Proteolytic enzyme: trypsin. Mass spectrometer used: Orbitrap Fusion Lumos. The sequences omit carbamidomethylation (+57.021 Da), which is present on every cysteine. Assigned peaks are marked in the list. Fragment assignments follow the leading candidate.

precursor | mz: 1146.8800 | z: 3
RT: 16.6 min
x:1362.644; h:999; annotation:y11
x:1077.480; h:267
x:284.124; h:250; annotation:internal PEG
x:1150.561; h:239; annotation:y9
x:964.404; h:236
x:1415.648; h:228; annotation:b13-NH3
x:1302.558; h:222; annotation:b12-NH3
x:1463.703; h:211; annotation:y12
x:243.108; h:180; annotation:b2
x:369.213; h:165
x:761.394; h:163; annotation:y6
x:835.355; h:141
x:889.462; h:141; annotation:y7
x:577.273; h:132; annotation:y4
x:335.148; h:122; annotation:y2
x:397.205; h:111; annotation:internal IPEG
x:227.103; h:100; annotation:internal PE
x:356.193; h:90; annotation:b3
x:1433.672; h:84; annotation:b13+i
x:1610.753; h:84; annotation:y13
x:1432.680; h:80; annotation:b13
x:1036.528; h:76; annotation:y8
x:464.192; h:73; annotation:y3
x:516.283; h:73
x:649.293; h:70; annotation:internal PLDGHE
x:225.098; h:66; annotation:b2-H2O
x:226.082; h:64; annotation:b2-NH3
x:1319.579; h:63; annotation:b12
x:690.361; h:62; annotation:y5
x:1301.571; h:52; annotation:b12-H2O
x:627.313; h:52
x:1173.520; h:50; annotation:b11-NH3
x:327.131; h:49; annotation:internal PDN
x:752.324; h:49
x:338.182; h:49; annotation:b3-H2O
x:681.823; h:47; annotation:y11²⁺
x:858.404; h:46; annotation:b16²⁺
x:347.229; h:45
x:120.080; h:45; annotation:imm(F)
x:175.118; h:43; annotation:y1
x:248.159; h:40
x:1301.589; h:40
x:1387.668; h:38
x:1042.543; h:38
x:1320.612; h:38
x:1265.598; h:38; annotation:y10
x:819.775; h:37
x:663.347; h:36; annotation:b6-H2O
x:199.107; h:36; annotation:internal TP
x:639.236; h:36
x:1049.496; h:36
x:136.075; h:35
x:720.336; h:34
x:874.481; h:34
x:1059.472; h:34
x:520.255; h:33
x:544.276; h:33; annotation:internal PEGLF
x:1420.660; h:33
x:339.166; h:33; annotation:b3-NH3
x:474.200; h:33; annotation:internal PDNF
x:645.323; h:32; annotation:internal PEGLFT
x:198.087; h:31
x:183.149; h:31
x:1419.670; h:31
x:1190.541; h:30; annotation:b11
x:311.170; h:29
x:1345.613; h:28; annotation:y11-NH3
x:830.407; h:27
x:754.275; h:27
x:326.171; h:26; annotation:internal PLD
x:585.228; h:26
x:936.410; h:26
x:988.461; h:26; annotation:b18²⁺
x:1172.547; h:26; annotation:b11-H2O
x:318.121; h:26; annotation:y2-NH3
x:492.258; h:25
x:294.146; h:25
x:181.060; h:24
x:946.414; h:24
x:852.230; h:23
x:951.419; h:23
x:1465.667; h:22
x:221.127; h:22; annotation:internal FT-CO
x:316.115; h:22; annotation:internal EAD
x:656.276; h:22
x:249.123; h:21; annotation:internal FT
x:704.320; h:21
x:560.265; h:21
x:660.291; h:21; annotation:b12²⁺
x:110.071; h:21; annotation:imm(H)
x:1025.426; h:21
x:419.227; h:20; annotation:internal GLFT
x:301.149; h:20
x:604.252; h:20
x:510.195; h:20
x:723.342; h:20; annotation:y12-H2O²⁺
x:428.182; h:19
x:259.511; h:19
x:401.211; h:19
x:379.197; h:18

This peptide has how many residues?
30 residues.

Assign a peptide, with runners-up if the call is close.
QNIPLDGHEADEIPEGLFTPDNFQALLECR
Est. probability: 99%
Competing matches: none close